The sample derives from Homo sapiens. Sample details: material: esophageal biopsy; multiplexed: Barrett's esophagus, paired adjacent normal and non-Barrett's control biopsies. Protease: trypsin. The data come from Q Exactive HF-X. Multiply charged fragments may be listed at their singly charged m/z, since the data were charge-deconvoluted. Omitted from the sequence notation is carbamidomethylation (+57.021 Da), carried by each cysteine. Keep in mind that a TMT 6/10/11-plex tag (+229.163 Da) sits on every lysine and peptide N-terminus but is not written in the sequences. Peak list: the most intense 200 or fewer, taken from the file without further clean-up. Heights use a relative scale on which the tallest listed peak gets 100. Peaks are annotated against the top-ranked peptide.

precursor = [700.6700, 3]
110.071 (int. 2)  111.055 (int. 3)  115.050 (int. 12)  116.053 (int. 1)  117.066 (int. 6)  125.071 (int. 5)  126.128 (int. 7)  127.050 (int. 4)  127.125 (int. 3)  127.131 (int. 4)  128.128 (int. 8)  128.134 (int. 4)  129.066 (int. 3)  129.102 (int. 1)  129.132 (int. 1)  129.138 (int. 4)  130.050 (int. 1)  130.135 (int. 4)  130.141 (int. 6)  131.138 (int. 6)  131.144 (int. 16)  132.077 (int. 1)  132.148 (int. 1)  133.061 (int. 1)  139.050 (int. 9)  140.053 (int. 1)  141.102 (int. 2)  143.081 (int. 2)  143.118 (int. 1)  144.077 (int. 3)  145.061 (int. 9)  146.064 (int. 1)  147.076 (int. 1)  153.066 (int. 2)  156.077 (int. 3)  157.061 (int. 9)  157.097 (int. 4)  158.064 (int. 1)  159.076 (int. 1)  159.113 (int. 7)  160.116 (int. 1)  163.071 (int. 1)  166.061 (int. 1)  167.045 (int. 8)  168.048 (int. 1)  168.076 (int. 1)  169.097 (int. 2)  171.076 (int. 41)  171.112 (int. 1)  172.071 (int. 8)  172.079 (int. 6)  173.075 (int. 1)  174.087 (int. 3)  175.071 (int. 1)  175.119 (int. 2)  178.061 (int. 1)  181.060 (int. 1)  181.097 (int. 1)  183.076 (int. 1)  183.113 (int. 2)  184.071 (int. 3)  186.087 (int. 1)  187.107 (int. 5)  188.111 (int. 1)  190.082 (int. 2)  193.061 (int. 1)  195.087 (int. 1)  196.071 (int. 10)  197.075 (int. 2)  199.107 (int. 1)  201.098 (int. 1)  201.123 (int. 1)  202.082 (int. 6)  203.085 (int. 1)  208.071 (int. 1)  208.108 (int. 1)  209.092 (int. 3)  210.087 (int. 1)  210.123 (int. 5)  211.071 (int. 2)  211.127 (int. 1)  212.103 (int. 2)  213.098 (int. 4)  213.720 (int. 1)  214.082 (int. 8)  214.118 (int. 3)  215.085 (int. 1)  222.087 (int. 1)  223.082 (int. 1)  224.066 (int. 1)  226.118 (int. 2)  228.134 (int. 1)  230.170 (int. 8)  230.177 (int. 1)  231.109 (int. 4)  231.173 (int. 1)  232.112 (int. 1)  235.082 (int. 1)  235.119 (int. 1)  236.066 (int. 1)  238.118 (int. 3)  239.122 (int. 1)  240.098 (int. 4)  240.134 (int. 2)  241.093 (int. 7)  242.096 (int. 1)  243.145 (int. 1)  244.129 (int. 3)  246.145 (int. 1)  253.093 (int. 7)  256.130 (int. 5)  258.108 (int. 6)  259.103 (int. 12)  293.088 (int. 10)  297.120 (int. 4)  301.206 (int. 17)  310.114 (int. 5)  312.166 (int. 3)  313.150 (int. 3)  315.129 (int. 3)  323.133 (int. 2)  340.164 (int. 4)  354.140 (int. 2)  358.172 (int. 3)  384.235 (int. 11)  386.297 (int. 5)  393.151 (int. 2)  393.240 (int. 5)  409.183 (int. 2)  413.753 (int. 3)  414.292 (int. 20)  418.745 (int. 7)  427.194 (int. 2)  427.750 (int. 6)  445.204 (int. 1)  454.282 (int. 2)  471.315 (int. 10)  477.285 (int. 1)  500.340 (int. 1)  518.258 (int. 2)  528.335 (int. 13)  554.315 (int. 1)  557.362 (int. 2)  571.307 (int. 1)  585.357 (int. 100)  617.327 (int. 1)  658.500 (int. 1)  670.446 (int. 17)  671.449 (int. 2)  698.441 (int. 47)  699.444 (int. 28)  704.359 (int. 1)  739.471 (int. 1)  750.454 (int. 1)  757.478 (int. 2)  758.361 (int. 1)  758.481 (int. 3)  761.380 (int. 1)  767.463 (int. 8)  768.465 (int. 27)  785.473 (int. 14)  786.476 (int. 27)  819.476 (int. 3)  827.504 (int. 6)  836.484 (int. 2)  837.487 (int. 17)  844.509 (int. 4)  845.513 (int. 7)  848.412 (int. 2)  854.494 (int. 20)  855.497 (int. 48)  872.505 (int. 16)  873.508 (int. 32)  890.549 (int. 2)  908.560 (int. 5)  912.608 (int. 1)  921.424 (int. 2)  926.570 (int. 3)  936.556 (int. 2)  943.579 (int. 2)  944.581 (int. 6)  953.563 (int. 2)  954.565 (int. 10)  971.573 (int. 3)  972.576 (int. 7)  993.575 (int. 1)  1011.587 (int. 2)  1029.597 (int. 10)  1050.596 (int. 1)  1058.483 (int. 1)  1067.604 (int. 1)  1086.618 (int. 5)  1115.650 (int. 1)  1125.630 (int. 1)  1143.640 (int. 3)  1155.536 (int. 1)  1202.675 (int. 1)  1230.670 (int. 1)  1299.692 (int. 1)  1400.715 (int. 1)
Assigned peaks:
| m/z | ion |
|---|---|
| 175.12 | y1 +R |
| 758.36 | y5 |
| 921.42 | y6 +Y |
| 1058.48 | y7 +H |
| 1155.54 | y8 +P |
| 518.26 | b2 +CQ |
| 617.33 | b3 +V |
| 704.36 | b4 +S |
| 761.38 | b5 +G |
| 848.41 | b6 +S |
| 110.07 | H immonium |
| 230.17 | whole tag |
| 126.13 | reporter |
| 127.13 | reporter |
| 127.13 | reporter |
| 128.13 | reporter |
| 128.13 | reporter |
| 129.13 | reporter |
| 129.14 | reporter |
| 130.14 | reporter |
| 130.14 | reporter |
| 131.14 | reporter |
| 131.14 | reporter |
| 132.15 | reporter+i |
| 231.17 | whole tag+i |
Match: CQVSGSPPHYFYWSR (prob. 60%); else other (prob. 40%)
Measured neutral mass: 2098.988 Da